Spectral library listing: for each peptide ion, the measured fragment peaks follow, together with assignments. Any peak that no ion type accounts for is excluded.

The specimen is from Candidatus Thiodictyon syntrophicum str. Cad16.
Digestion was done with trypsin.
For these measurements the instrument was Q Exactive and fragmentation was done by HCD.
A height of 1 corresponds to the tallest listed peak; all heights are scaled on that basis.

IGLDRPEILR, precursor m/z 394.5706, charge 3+
(143.12;0.04) = a2
(158.09;0.03) = y1-17
(171.11;0.03) = b2
(175.12;0.12) = y1
(227.10;0.03) = PE internal
(229.12;0.02) = LD internal
(392.24;0.15) = y6^2+
(401.28;0.03) = y3
(442.24;0.02) = GLDR internal
(449.76;0.02) = y7^2+
(506.30;0.14) = y8^2+
(534.81;1.00) = y9^2+
(627.38;0.17) = y5
(781.42;0.04) = b7
Posterior probability: 0.99

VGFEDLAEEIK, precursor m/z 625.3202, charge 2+
(120.08;1.00) = imm(F)
(129.10;0.13) = a2
(130.09;0.07) = y1-17
(147.11;0.11) = y1
(157.10;0.07) = b2
(177.10;0.14) = GF-28 internal
(201.09;0.05) = AE internal
(205.10;0.06) = GF internal
(249.12;0.13) = FE-28 internal
(260.20;0.14) = y2
(277.12;0.07) = FE internal
(304.16;0.10) = b3
(330.13;0.05) = AEE internal
(334.14;0.07) = GFE internal
(371.23;0.12) = y3-18
(389.24;0.08) = y3
(518.28;0.12) = y4
(589.32;0.43) = y5
(702.40;0.24) = y6
(817.43;0.51) = y7
(946.47;0.63) = y8
(1093.53;0.25) = y9
(1150.56;0.65) = y10
Posterior probability: 0.99